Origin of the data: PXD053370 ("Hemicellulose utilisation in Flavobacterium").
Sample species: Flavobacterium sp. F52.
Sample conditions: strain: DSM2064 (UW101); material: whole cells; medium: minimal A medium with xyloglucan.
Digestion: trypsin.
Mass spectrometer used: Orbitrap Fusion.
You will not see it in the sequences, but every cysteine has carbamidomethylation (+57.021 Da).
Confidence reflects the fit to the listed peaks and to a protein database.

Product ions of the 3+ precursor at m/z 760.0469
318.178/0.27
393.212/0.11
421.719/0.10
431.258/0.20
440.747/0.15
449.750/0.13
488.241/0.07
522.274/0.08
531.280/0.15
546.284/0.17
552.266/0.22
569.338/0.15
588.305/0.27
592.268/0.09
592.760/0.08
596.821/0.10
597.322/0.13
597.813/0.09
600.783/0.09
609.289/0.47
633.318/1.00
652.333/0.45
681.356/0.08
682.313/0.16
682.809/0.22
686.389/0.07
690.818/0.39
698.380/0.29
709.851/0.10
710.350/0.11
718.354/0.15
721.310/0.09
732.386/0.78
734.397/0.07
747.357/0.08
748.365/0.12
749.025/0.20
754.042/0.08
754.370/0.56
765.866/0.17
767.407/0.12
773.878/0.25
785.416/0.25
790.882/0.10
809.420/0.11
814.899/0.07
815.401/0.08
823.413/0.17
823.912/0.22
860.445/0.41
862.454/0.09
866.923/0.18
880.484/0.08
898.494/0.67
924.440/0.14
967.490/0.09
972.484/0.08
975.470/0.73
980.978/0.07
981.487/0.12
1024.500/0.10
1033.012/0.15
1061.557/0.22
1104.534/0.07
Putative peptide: NVNKLESIYNQDQVSDIGNK
Assignment confidence: 99%
PTMs: none
Elemental formula: C96H156N28O36
Error: -2.1 ppm
Matched intensity: 87%
Backbone bonds with an ion: 14 of 19
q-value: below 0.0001
Measured neutral mass: 2277.119 Da
Order taken from the database: N1-V2, N3-L5, G18-K20
Peak assignments:
318.178	y3
431.258	y4
546.284	y5
633.318	y6
732.386	y7
860.445	y8
975.470	y9
488.241	y9^2
552.266	y10^2
609.289	y11^2
690.818	y12^2
747.357	y13^2
790.882	y14^2
1033.012	y18^2
569.338	b5
698.380	b6
785.416	b7
393.212	b7^2
898.494	b8
449.750	b8^2
1061.557	b9
531.280	b9^2
588.305	b10^2
652.333	b11^2
709.851	b12^2
773.878	b13^2
823.413	b14^2
866.923	b15^2
924.440	b16^2
980.978	b17^2
421.719	y8-H2O^2
600.783	y11-NH3^2
682.313	y12-NH3^2
967.490	y17-NH3^2
1024.500	y18-NH3^2
681.356	b6-NH3
767.407	b7-H2O
880.484	b8-H2O
440.747	b8-H2O^2
522.274	b9-H2O^2
814.899	b14-NH3^2
972.484	b17-NH3^2
754.042	prec-H2O^3
754.370	prec-NH3^3
682.809	y12-NH3^2 M+1
710.350	b12^2 M+1
815.401	b14-NH3^2 M+1
823.912	b14^2 M+1
981.487	b17^2 M+1